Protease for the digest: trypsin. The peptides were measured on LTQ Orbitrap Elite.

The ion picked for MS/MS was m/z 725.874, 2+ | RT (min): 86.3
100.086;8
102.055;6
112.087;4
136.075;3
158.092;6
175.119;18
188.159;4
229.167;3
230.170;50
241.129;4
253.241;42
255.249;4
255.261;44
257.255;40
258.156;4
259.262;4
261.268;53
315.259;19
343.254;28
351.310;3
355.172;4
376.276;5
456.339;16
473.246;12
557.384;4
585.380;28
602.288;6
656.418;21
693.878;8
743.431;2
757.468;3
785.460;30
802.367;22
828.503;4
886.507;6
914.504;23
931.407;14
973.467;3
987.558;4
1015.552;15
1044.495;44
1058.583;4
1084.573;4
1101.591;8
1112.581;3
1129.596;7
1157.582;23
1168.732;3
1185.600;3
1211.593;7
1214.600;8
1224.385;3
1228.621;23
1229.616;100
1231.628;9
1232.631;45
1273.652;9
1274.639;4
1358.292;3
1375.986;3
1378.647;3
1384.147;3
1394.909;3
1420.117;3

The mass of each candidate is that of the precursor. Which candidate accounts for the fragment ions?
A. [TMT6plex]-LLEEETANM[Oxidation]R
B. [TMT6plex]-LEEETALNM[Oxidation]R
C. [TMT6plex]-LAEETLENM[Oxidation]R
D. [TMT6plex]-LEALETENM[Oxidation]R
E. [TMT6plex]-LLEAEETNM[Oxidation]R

Answer: E

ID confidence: confident, 99%
Peak annotations: imm(E) (102.055), imm(R-NH3) (112.087), y1-NH3 (158.092), y1 (175.119), cleaved tag (230.170), y2-CH4SO (258.156), a1 (315.259), b1 (343.254), b2 (456.339), y4-CH4SO (473.246), a3 (557.384), b3 (585.380), y5-CH4SO (602.288), b4 (656.418), parent-CH4SO^2+ (693.878), a5 (757.468), b5 (785.460), y7-CH4SO (802.367), a6 (886.507), b6 (914.504), y8-CH4SO (931.407), a7 (987.558), b7 (1015.552), y9-CH4SO (1044.495), b8 (1129.596)